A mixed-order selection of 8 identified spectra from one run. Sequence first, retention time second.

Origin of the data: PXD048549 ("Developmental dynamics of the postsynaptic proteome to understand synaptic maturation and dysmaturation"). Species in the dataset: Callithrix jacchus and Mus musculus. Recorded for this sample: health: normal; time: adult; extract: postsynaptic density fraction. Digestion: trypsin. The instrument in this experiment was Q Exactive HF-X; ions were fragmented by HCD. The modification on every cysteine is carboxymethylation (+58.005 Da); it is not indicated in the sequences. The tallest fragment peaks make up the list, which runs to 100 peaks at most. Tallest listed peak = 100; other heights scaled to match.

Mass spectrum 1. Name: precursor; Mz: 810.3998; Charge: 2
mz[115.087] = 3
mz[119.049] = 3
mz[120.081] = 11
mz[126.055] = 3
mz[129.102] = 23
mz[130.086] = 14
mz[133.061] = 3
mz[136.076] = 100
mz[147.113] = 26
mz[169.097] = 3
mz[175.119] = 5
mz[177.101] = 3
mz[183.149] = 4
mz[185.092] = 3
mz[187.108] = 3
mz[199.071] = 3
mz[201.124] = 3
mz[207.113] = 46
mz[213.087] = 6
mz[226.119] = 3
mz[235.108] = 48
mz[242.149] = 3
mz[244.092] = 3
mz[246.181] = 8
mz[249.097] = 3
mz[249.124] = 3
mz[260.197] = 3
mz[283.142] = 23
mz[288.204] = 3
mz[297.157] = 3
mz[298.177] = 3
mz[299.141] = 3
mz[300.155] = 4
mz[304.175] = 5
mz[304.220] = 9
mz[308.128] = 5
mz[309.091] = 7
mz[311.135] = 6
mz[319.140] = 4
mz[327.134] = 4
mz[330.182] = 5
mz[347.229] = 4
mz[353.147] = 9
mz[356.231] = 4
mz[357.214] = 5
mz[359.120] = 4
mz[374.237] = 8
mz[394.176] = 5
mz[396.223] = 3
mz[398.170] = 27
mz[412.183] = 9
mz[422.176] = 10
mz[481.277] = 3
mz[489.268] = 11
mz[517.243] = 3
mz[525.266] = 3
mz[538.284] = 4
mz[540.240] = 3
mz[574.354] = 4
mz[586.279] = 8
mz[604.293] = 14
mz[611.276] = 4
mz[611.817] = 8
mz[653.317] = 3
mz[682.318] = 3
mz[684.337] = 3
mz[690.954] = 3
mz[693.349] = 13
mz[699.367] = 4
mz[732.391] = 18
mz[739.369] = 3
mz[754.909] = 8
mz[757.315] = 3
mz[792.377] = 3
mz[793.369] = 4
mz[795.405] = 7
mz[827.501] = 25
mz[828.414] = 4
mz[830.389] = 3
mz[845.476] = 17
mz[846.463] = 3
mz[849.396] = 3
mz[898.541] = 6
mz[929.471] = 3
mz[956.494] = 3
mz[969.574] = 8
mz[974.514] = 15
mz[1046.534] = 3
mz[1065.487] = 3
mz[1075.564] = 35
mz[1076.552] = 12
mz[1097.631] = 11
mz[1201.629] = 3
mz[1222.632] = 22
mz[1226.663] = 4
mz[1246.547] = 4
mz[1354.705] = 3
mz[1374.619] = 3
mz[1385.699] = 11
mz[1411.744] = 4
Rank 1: AYYFTELKDDQVK
Probability: 0.99
Runners-up: -
Matched peaks: 136.076 (immonium Y), 235.108 (b2), 207.113 (a2), 1075.564 (y9), 398.170 (b3), 147.113 (y1), 129.102 (y1-H2O), 1222.632 (y10), 732.391 (y6), 845.476 (y7), 974.514 (y8), 130.086 (y1-NH3), 604.293 (y5), 693.349 (y11 2+), 489.268 (y4), 1385.699 (y11), 120.081 (immonium F), 412.183 (int. YFT), 586.279 (y5-H2O), 246.181 (y2), 374.237 (y3), 611.817 (y10 2+), 357.214 (y3-NH3), 394.176 (int. YFT-H2O), 538.284 (y9 2+), 327.134 (int. YY), 356.231 (y3-H2O), 359.120 (int. DDQ), 1374.619 (b11), 249.124 (int. FT), 299.141 (int. YY-CO), 757.315 (b6-H2O), 684.337 (y11-H2O 2+), 244.092 (int. DQ), 956.494 (y8-H2O)
tR = 189.5 min

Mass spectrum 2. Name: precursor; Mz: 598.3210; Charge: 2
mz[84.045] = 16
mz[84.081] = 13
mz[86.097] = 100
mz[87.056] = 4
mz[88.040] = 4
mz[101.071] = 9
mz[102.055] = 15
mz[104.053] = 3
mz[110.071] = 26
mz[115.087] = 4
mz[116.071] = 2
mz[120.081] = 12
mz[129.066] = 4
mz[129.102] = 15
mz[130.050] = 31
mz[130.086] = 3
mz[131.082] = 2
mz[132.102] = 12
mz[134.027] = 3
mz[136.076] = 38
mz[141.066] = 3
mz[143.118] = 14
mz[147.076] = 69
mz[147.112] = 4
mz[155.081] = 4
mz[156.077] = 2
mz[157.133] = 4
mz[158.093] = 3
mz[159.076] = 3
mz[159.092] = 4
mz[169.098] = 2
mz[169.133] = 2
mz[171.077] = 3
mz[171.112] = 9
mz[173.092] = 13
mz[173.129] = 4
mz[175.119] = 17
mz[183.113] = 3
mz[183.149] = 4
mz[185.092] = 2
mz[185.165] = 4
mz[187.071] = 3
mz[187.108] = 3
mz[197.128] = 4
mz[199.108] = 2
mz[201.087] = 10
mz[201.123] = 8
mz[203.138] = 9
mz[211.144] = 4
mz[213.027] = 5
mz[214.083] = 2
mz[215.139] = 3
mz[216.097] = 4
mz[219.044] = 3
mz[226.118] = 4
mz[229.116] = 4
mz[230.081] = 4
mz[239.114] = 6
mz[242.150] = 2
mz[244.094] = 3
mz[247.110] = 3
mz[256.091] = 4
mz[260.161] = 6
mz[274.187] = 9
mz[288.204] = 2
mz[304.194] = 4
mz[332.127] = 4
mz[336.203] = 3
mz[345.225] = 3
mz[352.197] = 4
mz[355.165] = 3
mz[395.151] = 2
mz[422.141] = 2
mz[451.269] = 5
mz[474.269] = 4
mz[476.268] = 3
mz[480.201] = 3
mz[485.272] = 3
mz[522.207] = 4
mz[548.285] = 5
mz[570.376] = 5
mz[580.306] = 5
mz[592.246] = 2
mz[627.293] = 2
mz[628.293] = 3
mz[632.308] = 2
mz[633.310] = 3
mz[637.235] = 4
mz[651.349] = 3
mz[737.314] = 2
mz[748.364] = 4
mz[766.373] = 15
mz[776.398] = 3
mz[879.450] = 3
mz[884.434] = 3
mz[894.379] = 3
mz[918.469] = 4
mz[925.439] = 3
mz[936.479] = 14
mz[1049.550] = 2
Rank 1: HTLVEADIGIQ
Probability: 0.99
Runners-up: -
Matched peaks: 86.097 (immonium L/I), 147.076 (y1), 130.050 (y1-NH3), 110.071 (immonium H), 84.045 (immonium E-H2O), 766.373 (b7), 102.055 (immonium E), 936.479 (b9), 143.118 (int. IG-CO), 173.092 (int. EA-CO), 201.087 (int. EA), 171.112 (int. IG), 101.071 (immonium Q), 201.123 (int. VE-CO), 239.114 (b2), 260.161 (y2), 451.269 (b4), 580.306 (b5), 88.040 (immonium D), 918.469 (b9-H2O), 748.364 (b7-H2O), 229.116 (int. VE), 197.128 (int. TL-H2O), 352.197 (b3), 129.066 (y1-H2O), 215.139 (int. TL), 651.349 (b6), 187.071 (int. AD), 879.450 (b8), 159.076 (int. AD-CO), 242.150 (y2-H2O), 1049.550 (b10)
tR = 189.5 min

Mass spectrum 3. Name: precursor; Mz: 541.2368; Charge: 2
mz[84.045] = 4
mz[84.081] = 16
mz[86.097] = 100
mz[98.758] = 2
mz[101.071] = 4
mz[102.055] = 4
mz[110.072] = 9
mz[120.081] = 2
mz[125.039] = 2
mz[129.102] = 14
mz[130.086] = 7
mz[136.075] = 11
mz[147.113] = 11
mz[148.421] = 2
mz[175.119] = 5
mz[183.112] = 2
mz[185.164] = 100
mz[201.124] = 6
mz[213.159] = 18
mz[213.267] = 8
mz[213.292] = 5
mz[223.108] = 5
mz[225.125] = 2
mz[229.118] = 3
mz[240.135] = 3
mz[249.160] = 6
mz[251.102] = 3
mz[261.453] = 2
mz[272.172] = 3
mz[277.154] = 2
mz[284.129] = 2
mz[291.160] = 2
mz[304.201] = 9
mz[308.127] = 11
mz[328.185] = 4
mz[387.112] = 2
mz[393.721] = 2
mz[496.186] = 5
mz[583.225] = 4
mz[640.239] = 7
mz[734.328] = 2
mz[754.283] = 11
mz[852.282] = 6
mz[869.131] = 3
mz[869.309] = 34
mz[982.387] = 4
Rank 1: VIDNGSGMCK
Probability: 0.99
Runners-up: -
Matched peaks: 86.097 (immonium L/I), 185.164 (a2), 869.309 (y8), 213.159 (b2), 84.081 (immonium K-NH3), 129.102 (y1-H2O), 754.283 (y7), 308.127 (y2), 147.113 (y1), 130.086 (y1-NH3), 640.239 (y6), 852.282 (y8-NH3), 201.124 (int. ID-CO), 496.186 (y4), 982.387 (y9), 583.225 (y5), 328.185 (b3), 229.118 (int. ID)
tR = 32.6 min

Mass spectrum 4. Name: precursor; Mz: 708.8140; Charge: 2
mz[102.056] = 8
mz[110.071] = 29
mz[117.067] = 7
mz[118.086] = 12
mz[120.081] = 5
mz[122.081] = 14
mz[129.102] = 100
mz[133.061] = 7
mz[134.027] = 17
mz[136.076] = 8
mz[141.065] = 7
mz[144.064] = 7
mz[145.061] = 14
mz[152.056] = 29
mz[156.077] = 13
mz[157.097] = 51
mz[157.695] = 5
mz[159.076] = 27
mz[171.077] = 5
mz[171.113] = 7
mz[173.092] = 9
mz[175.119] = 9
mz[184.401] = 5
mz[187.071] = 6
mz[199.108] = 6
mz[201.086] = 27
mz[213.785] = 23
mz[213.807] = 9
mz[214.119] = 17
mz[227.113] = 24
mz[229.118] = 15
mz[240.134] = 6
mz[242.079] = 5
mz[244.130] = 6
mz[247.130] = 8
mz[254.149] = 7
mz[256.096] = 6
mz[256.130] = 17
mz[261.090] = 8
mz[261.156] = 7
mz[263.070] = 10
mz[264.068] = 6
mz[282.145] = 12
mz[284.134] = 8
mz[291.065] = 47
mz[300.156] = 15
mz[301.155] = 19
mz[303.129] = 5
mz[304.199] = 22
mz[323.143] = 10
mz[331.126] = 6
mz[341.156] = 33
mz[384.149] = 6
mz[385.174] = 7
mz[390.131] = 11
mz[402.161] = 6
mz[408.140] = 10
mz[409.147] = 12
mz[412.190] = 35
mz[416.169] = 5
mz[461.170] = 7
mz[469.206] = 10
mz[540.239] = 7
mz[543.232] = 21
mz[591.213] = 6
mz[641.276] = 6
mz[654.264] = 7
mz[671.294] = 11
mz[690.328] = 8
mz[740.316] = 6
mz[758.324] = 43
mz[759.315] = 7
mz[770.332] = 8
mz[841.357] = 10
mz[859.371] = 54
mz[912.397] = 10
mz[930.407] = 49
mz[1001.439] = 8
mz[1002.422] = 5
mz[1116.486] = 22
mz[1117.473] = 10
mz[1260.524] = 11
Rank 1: GVGSN(deam)AATSQMAGGHA
Probability: 0.98
Runners-up: -
Matched peaks: 129.102 (a2), 859.371 (y9), 157.097 (b2), 930.407 (y10), 758.324 (y8), 412.190 (y5), 341.156 (y4), 110.071 (immonium H), 159.076 (int. N(deam)A-CO), 227.113 (y2), 1116.486 (y12), 543.232 (y6), 301.155 (b4), 214.119 (b3), 145.061 (int. GS), 671.294 (y7), 1260.524 (y14), 912.397 (y10-H2O), 323.143 (y4-H2O), 841.357 (y9-H2O), 469.206 (b6-H2O), 173.092 (int. AT), 1001.439 (y11), 284.134 (y3), 117.067 (int. GS-CO), 540.239 (b7-H2O), 654.264 (y7-NH3), 187.071 (int. N(deam)A), 244.130 (int. VGS), 740.316 (y8-H2O), 331.126 (int. GSN(deam)A)
tR = 95.1 min

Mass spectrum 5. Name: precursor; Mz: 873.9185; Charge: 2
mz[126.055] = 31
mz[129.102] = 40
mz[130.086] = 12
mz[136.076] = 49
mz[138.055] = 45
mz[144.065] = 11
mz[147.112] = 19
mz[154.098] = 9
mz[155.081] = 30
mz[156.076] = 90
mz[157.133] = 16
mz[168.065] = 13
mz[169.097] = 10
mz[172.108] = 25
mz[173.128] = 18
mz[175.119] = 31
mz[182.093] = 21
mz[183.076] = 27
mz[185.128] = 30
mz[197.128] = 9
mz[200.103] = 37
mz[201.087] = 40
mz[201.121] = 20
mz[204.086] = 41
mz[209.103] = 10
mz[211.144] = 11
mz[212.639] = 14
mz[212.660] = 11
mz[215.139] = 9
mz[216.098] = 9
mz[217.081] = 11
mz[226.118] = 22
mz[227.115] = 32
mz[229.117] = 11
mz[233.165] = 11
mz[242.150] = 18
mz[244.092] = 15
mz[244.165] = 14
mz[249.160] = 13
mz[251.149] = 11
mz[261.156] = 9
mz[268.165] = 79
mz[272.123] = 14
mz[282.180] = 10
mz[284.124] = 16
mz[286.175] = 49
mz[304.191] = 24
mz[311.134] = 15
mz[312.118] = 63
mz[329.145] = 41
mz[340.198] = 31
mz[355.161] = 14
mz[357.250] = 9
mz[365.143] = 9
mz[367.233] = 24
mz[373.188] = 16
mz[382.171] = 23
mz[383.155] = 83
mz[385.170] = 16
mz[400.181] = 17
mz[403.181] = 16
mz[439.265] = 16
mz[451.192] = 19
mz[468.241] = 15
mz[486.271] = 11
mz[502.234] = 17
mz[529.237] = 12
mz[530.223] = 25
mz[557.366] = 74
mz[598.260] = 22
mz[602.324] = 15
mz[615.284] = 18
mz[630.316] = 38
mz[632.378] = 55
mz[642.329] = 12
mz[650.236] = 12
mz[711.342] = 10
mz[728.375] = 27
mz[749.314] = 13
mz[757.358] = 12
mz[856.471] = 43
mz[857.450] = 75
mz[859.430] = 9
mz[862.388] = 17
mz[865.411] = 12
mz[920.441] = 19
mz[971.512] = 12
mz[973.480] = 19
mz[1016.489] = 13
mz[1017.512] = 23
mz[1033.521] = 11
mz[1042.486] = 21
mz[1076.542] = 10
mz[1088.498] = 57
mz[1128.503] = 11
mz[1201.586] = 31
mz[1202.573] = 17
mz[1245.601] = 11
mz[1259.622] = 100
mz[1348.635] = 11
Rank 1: QAEAFLNNQEYVLAH
Probability: 0.90
Runners-up: -
Matched peaks: 156.076 (y1), 383.155 (b4-NH3), 312.118 (b3-NH3), 136.076 (immonium Y), 329.145 (b3), 200.103 (b2), 227.115 (y2), 340.198 (y3), 183.076 (b2-NH3), 172.108 (a2), 530.223 (b5-NH3), 382.171 (b4-H2O), 182.093 (b2-H2O), 973.480 (y8), 400.181 (b4), 439.265 (y4), 311.134 (b3-H2O), 602.324 (y5), 272.123 (int. AEA), 1016.489 (b9), 642.329 (b6-H2O), 529.237 (b5-H2O), 757.358 (b7-NH3), 865.411 (p-NH3 2+), 1128.503 (b10-NH3), 209.103 (y2-H2O), 859.430 (y7)
tR = 200.9 min

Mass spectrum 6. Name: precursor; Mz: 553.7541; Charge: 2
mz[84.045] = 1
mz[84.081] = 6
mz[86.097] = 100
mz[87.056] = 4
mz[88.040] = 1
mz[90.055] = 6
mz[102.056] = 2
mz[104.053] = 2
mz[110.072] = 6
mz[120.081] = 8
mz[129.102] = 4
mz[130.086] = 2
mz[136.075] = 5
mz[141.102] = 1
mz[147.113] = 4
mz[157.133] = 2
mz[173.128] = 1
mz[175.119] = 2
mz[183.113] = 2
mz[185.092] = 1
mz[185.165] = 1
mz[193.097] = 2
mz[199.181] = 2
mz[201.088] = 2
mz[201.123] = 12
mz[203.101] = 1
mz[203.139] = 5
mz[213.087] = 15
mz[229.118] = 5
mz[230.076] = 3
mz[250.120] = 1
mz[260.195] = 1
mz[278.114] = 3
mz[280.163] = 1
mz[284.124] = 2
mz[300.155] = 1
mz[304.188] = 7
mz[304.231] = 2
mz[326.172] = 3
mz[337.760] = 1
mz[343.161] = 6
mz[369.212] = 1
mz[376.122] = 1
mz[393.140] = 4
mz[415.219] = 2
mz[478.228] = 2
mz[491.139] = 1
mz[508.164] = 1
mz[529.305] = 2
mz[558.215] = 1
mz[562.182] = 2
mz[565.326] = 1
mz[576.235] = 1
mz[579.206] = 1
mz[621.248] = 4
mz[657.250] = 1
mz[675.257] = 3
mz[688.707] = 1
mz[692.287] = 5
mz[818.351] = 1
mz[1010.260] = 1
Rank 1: LDNYDAPDIA
Probability: 0.99
Runners-up: -
Matched peaks: 86.097 (immonium L/I), 213.087 (int. PD), 201.123 (a2), 90.055 (y1), 343.161 (b3), 203.139 (y2), 229.118 (b2), 136.075 (immonium Y), 692.287 (b6), 393.140 (int. DNY), 87.056 (immonium N), 621.248 (b5), 675.257 (b6-NH3), 326.172 (int. PDI), 230.076 (int. DN), 278.114 (int. NY), 415.219 (y4), 284.124 (int. DAP), 88.040 (immonium D), 300.155 (y3-H2O), 508.164 (int. DNYD), 185.092 (int. PD-CO), 250.120 (int. NY-CO)
tR = 182.9 min

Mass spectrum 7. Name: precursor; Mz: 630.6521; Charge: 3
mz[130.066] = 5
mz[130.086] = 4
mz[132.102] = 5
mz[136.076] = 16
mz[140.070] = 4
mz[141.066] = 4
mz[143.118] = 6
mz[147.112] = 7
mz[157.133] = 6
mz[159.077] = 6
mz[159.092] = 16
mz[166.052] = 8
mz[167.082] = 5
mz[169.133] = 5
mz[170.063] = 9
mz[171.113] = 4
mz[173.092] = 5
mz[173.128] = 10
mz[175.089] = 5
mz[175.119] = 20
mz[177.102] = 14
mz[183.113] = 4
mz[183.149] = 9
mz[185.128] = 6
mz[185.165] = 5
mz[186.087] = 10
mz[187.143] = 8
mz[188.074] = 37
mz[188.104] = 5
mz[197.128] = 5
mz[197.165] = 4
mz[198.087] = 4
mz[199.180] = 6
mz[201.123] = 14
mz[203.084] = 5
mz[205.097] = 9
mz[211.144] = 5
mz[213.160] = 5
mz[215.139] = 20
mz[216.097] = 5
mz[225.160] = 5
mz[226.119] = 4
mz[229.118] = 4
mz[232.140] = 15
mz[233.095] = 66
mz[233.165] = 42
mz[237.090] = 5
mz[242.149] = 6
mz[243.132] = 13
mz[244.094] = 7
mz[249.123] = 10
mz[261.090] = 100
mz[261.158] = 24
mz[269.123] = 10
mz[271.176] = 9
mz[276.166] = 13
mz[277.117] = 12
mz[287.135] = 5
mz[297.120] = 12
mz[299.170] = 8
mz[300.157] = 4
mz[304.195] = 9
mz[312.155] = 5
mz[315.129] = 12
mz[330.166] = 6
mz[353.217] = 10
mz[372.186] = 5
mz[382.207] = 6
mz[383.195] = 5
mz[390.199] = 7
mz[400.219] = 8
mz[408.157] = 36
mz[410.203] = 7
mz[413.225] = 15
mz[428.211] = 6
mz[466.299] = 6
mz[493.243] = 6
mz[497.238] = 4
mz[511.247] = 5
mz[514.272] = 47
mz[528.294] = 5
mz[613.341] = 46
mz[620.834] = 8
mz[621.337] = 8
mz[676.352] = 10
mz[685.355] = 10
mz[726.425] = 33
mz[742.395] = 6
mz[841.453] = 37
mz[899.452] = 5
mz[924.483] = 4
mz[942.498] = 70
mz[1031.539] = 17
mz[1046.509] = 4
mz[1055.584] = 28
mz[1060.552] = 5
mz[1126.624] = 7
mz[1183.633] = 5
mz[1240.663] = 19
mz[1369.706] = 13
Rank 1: MEFLEGGALTDIVTHTR
Probability: 0.99
Runners-up: -
Matched peaks: 261.090 (b2), 942.498 (y8), 233.095 (a2), 514.272 (y4), 613.341 (y5), 233.165 (int. FL-CO), 841.453 (y7), 408.157 (b3), 726.425 (y6), 1055.584 (y9), 261.158 (int. FL), 215.139 (int. LT), 175.119 (y1), 1240.663 (y12), 413.225 (y3), 201.123 (int. VT), 1369.706 (y13), 276.166 (y2), 243.132 (int. LE), 315.129 (int. EGGA), 277.117 (int. EF), 249.123 (y4-NH3 2+), 676.352 (y13-H2O 2+), 173.128 (int. VT-CO), 186.087 (int. GGA), 685.355 (y13 2+), 187.143 (int. LT-CO), 299.170 (int. GGAL), 621.337 (y12 2+ 13C), 620.834 (y12 2+), 1126.624 (y10), 244.094 (int. EGG), 390.199 (int. EFL), 242.149 (int. GAL), 157.133 (int. AL-CO), 185.128 (int. AL), 330.166 (int. LTD), 197.128 (int. LT-H2O), 312.155 (int. LTD-H2O), 528.294 (y9 2+), 185.165 (int. IV-CO), 213.160 (int. IV), 1183.633 (y11), 229.118 (int. DI), 183.113 (int. VT-H2O), 300.157 (int. LEG), 924.483 (y8-H2O)
tR = 215.0 min

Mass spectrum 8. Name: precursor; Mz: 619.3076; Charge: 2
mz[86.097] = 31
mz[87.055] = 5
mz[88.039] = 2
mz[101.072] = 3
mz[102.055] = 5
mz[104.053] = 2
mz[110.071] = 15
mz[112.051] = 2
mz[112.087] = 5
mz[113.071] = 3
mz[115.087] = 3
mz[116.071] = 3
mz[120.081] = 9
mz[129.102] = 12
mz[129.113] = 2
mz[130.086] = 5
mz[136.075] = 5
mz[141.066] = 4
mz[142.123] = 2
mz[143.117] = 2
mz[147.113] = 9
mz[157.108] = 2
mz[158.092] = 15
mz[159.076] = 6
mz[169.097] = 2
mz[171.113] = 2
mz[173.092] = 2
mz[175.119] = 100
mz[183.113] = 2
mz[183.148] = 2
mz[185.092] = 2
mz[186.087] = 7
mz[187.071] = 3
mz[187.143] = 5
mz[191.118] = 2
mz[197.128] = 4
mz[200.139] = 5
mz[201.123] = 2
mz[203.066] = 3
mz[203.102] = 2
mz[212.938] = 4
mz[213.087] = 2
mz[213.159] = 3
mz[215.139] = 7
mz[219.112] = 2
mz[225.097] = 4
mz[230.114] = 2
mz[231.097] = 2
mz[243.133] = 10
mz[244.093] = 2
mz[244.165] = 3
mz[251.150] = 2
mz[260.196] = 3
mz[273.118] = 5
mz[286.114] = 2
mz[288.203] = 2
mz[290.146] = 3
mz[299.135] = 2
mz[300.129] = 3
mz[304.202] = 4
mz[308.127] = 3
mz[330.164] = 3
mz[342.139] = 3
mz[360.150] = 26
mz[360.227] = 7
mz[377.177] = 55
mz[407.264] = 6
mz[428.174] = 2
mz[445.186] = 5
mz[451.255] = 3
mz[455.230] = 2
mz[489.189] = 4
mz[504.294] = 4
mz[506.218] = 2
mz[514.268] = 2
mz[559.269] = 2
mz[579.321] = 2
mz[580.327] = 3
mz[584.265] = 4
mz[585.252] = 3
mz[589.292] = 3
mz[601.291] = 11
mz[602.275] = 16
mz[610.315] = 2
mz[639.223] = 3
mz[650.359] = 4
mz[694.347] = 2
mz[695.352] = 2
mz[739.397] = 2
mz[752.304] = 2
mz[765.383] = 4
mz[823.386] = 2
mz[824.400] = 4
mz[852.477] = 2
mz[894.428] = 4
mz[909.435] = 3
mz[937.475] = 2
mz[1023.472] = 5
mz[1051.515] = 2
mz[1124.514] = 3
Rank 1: ITEEDYQALR
Probability: 0.99
Runners-up: -
Matched peaks: 175.119 (y1), 86.097 (immonium L/I), 158.092 (y1-NH3), 215.139 (b2), 102.055 (immonium E), 136.075 (immonium Y), 187.143 (a2), 1023.472 (y8), 112.087 (immonium R-NH3), 650.359 (y5), 894.428 (y7), 197.128 (b2-H2O), 765.383 (y6), 101.072 (immonium Q), 1124.514 (y9), 88.039 (immonium D), 157.108 (y1-H2O), 288.203 (y2), 129.113 (immonium R)
tR = 153.7 min